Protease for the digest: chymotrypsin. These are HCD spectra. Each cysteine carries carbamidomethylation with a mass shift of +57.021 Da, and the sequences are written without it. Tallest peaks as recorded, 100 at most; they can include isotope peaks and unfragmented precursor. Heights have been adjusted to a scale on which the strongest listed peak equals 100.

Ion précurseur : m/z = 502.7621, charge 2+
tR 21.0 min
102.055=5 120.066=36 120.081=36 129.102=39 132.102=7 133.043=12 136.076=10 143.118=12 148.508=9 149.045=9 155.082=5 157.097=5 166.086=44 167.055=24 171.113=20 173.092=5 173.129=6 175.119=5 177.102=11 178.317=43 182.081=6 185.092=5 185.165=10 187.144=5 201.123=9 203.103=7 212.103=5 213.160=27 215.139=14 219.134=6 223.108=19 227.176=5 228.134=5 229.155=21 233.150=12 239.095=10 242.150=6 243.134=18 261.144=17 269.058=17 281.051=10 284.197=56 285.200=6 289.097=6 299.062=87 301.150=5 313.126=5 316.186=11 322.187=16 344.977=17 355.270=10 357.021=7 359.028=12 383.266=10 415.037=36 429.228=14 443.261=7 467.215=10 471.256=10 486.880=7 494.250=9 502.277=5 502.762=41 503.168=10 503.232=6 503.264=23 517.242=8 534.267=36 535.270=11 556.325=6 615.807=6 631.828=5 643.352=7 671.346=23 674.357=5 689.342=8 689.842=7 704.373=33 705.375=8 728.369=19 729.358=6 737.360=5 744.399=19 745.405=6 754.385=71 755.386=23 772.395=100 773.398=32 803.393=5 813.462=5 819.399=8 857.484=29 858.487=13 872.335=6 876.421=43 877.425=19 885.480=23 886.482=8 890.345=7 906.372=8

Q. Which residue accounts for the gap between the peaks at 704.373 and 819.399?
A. A gap of 115.026 fits aspartate (D), residue mass 115.027.

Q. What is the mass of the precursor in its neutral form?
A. Neutral mass: 1003.510 Da; formula: (m/z − 1.00728) × 2.

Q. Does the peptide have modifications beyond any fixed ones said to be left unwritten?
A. No modification to report.

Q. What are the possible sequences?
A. KGDGIPDRF (prob. 0.99)

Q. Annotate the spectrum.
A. y1 = 166.086, y8 = 876.421, p(2+) = 502.762, immonium F = 120.081, y4 = 534.267, y6 = 704.373, p(2+) iso1 = 503.264, y8 iso1 = 877.425, y2 = 322.187, y4 iso1 = 535.270, b5 = 471.256, p-NH3(2+) = 494.250, y6 iso1 = 705.375, y7 = 819.399, y4-NH3 = 517.242, a5 = 443.261, b3 = 301.150